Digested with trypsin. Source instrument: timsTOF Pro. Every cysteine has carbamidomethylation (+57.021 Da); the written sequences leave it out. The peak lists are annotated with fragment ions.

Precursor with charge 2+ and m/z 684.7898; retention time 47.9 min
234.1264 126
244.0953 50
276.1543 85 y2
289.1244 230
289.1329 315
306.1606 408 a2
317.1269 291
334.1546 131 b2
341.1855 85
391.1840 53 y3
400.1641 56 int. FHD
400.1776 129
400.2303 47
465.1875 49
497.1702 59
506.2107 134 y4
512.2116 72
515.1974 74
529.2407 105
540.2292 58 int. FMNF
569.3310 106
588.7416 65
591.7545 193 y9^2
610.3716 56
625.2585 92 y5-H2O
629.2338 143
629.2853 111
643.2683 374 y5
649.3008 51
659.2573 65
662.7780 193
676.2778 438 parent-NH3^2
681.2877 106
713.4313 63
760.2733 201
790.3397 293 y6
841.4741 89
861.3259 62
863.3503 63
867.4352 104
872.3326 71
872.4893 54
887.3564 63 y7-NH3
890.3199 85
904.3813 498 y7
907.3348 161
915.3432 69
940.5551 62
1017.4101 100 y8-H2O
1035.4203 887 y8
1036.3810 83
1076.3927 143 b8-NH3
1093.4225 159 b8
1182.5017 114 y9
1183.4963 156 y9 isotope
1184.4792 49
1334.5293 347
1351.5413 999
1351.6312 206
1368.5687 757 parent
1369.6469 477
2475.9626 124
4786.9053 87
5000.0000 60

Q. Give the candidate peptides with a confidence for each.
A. WFMNFHDDEK
Probability correct: 99%
Runners-up: -
Probable co-eluting peptide: WNEVQTLVPQR, charge 2, m/z 685.37; its peaks: 400.2303 y3; 529.2407 b4; 713.4313 y6; 940.5551 y8